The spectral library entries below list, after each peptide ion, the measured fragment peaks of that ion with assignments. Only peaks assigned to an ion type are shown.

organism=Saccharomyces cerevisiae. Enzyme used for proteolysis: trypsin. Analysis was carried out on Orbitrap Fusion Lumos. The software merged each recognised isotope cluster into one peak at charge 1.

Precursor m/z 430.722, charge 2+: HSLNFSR
197.103 5 a2
207.088 2 b2-H2O
225.098 19 b2
245.125 3 y2-NH3
262.151 2 y2
315.166 2 int. SLN
375.204 2 int. LNF
392.194 3 y3-NH3
409.220 2 y3
452.225 1 b4
523.263 10 y4
599.294 2 b5
619.323 2 y5-NH3
636.347 35 y5
705.368 6 y6-H2O
706.356 2 y6-NH3
723.379 100 y6
860.437 25 parent
Probability: 99%

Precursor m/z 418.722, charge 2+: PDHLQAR
185.092 7 a2
195.077 9 b2-H2O
213.087 5 b2
223.156 8 int. HL-CO
225.099 3 int. DH-CO
229.130 3 y2-NH3
242.150 3 int. LQ
246.156 6 y2
251.151 9 int. HL
253.094 10 int. DH
332.136 5 b3-H2O
350.147 11 b3
361.193 5 y6-H2O(2+)
374.215 29 y3
470.273 2 y4-NH3
487.300 61 y4
624.359 100 y5
721.371 3 y6-H2O
722.361 7 y6-NH3
739.386 50 y6
Probability: 99%